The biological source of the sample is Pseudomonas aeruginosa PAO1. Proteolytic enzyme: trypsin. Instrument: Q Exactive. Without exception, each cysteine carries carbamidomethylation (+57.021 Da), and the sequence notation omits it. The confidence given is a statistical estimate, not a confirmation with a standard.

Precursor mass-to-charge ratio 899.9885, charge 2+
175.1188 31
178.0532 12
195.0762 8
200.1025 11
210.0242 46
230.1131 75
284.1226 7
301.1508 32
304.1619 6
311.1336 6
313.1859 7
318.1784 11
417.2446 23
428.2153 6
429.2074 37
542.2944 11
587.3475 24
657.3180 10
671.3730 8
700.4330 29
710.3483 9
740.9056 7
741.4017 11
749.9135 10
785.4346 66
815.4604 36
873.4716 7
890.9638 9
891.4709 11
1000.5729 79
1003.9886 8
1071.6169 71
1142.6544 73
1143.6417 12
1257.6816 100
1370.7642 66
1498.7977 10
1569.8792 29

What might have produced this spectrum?
TQAQLDAAGKDIAVLER, 0.99

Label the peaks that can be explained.
y12 at 1257.68; y9 at 1000.57; b2 at 230.11; y11 at 1142.65; y10 at 1071.62; y13 at 1370.76; y15^2 at 785.43; b4 at 429.21; y7 at 815.46; b3 at 301.15; y1 at 175.12; y6 at 700.43; y15 at 1569.88; y5 at 587.35; y3 at 417.24; b5 at 542.29; int. QA at 200.10; y14-17^2 at 741.40; precursor-17^2 at 891.47; b6 at 657.32; y14^2 at 749.91; y14 at 1498.80; b7-18 at 710.35; int. AQL at 313.19; y14-18^2 at 740.91; b3-17 at 284.12; int. AQLD at 428.22; y2 at 304.16